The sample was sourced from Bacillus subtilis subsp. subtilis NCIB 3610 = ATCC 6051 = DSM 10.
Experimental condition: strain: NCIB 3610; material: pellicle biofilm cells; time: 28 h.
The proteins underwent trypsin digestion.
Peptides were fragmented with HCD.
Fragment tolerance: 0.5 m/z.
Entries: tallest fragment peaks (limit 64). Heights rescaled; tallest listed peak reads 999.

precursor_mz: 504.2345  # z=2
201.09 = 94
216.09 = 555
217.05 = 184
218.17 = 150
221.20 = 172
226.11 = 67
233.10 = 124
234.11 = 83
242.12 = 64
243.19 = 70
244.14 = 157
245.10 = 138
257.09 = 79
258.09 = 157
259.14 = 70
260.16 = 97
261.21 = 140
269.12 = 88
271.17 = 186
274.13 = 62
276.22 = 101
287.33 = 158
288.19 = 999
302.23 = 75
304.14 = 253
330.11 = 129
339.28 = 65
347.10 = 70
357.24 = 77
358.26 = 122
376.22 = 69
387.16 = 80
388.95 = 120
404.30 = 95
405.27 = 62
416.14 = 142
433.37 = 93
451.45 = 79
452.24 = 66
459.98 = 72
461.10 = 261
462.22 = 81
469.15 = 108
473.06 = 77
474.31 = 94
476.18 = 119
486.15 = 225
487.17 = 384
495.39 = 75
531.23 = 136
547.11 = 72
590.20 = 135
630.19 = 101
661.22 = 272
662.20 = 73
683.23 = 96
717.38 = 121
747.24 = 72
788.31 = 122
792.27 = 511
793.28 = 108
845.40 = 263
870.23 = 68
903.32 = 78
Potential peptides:
#1 SQMAEGWAK (very strong, 99%)
Elemental formula: C43H66N12O14S
Theoretical neutral mass: 1006.4542 Da
Precursor mass error: +0.2 ppm
Share of listed intensity explained: 26%
Bond coverage: 4 of 8
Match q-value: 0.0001
Source protein: Arsenate reductase (arsC, P45947)
Protein positions: 17-25
Taxon: Bacillus subtilis
Annotation: y4 = 461.10, y5 +E = 590.20, y6 +A = 661.22, y7 +M = 792.27, b2 +SQ = 216.09, b3 +M = 347.10, b5 +AE = 547.11, y3-17 = 387.16, y8-17 = 903.32, b3-17 = 330.11, y4 iso1 = 462.22, y6 iso1 = 662.20, y7 iso1 = 793.28